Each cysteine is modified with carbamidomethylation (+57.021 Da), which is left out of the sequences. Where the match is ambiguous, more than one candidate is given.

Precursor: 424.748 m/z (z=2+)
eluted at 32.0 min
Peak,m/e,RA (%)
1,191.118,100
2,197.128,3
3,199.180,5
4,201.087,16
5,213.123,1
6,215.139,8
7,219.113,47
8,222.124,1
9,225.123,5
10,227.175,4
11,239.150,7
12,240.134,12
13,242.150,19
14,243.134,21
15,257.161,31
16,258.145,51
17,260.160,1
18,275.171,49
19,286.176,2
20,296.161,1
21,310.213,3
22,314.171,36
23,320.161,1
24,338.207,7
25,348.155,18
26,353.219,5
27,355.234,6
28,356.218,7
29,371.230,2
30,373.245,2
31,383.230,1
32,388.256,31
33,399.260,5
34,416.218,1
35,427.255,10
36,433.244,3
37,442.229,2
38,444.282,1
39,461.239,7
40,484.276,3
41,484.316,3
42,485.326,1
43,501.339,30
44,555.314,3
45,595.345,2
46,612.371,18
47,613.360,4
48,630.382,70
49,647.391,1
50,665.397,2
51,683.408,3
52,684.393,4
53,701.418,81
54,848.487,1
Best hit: FAELIQK (secure)
Mods: none
Bond coverage: 5 of 6
Source protein: Elongation factor 1-alpha (CTHT_0012210, G0S136)
Protein positions: 371-377
Organism: Chaetomium thermophilum
Interpreted peaks: 191.118 is a2 | 701.418 is y6 | 630.382 is y5 | 258.145 is y2-NH3 | 275.171 is y2 | 219.113 is b2 | 314.171 is int(AEL) | 257.161 is y2-H2O | 388.256 is y3 | 501.339 is y4 | 243.134 is int(EL) | 242.150 is int(IQ) | 612.371 is y5-H2O | 348.155 is b3 | 201.087 is int(AE) | 427.255 is int(AELI) | 215.139 is int(EL-CO) | 356.218 is int(ELI) | 461.239 is b4 | 338.207 is int(ELI-H2O) | 355.234 is int(LIQ) | 199.180 is int(LI-CO) | 225.123 is int(EL-H2O) | 227.175 is int(LI) | 684.393 is y6-NH3 | 613.360 is y5-NH3 | 683.408 is y6-H2O | 433.244 is a4 | 484.276 is int(ELIQ) | 484.316 is y4-NH3 | 371.230 is y3-NH3 | 320.161 is a3 | 296.161 is int(AEL-H2O) | 848.487 is p

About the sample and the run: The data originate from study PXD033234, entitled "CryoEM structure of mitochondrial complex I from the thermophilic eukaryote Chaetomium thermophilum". Sampled organism(s): Thermochaetoides thermophila. The sample: material: purified mitochondrial complex I. Enzyme used for proteolysis: trypsin. Instrument = Orbitrap Fusion Lumos; fragmentation = HCD.